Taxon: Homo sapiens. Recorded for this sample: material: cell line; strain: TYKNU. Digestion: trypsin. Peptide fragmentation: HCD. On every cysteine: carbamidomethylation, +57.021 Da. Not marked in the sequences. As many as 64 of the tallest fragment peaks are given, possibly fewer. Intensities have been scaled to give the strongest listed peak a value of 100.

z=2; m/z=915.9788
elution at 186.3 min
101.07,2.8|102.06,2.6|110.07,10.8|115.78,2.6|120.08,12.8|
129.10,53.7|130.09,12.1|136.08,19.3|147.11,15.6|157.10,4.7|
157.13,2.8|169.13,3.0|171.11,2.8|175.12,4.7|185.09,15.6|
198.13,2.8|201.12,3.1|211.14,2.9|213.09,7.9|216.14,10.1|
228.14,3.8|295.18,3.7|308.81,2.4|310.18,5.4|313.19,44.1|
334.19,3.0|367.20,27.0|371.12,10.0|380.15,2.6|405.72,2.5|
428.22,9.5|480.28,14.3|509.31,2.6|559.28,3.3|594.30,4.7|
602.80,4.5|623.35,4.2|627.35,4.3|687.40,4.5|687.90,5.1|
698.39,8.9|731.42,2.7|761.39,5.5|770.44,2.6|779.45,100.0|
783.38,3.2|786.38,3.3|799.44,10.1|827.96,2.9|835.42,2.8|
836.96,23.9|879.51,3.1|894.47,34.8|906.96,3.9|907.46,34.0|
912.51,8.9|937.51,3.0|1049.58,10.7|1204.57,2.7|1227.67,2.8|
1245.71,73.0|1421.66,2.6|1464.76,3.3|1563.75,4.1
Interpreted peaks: 147.11: y1; 310.18: y2; 367.20: y3; 480.28: y4; 627.35: y5; 698.39: y6; 799.44: y7; 912.51: y8; 1049.58: y9; 1245.71: y11; 623.35: y11^2; 687.40: y12^2; 779.45: y14^2; 836.96: y15^2; 371.12: b3; 602.80: b11^2; 1464.76: b13; 761.39: b14^2; 129.10: y1-H2O; 130.09: y1-NH3; 1227.67: y11-H2O; 770.44: y14-H2O^2; 827.96: y15-H2O^2; 906.96: parent-H2O^2; 907.46: parent-NH3^2; 157.10: internal PS-CO; 171.11: internal LG; 185.09: internal PS; 198.13: internal SK-H2O; 213.09: internal DP; 216.14: internal SK; 295.18: internal PSK-H2O; 313.19: internal PSK; 428.22: internal DPSK; 509.31: internal PSKPV; 110.07: imm H; 120.08: imm F; 136.08: imm Y; 687.90: y12^2 iso1
Assignment: [Carbamyl]-DDPSKPVHLTAFLGYK (99%)
Mods: carbamylation on the N-terminus; Chemical formula: C84H127N21O25; Calculated mass: 1829.9312 Da; Precursor error: +6.5 ppm; Backbone bonds with an ion: 14 of 15; Source protein: Large ribosomal subunit protein uL3 (RPL3, P39023); Observed mass: 1829.943 Da; Order not fixed by the main ion series: P6-V7